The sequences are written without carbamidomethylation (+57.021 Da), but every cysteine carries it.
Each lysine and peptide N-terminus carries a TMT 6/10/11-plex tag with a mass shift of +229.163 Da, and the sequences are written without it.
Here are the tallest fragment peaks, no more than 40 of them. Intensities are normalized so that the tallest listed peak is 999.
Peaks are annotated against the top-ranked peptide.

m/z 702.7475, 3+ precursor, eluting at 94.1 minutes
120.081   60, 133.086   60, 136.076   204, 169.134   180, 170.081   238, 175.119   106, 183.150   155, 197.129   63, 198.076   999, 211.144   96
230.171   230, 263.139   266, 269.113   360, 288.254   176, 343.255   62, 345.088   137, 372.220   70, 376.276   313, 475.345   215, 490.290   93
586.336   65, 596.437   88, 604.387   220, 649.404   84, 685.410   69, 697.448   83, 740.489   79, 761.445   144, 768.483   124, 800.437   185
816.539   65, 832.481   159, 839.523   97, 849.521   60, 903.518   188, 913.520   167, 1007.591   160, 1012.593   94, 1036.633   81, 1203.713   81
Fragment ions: imm F 120.08, y1 175.12, cleaved tag 230.17, b1 343.26, b2 490.29, y5 649.40, b5-CH4SO 697.45, b5 761.45, b6-CH4SO 768.48, b6 832.48, b7-CH4SO 839.52, y7 849.52, b7 903.52, y9 1007.59, y11 1203.71
Matches:
1. LM[+15.9949]ITGAAPVSATVLTFLR: 0.99
Modifications: oxidation on M2; Calculated monoisotopic mass: 2105.2121 Da; Precursor mass error: +4.0 ppm; Backbone bonds with an ion: 9 of 17

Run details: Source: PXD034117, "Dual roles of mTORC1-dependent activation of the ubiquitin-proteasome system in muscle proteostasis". This sample is of Mus musculus origin. Experimental condition: material: skeletal muscle. The protease here was trypsin. Instrument | Q Exactive HF.